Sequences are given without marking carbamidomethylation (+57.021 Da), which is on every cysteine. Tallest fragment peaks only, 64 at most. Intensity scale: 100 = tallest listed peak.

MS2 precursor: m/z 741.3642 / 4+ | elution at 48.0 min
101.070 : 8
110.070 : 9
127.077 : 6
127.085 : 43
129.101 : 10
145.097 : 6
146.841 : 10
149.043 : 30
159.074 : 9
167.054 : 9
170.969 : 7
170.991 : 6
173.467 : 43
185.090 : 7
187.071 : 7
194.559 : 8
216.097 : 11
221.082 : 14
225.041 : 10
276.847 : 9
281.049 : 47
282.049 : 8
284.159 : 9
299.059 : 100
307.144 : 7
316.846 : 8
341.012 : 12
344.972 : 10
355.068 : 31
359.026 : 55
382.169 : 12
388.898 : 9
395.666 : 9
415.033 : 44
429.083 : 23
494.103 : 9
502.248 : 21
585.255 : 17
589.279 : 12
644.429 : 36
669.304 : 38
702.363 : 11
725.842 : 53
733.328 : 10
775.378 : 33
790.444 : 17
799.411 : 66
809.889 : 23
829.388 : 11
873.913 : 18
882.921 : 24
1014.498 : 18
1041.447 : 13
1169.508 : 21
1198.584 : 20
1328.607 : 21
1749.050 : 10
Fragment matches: 502.248 y4 | 589.279 y5 | 702.363 y6 | 799.411 y7 | 1014.498 y9 | 1198.584 y11 | 1041.447 b9 | 1169.508 b10 | 585.255 b10²⁺ | 669.304 b12²⁺ | 725.842 b13²⁺ | 775.378 b14²⁺ | 882.921 b16²⁺ | 129.101 y1-H2O | 809.889 b15-H2O²⁺ | 873.913 b16-H2O²⁺ | 101.070 imm(Q) | 110.070 imm(H)
Interpretation: TDRTDEVSHQPALVSQPSSQPLSPEEK
Match confidence: highly likely
Not ruled out: none close
Modified residues: none; Elemental formula: C124H200N36O48; Precursor error: -1.3 ppm; Explained intensity: 36%; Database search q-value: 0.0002; Species: Labeo rohita

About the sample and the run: Material from Labeo rohita was analysed. Recorded for this sample: material: intestine tissue; treatment: vehicle (PBS injection); time: 48 hours post infection. Proteins were digested with trypsin. Acquired on Orbitrap Fusion with HCD.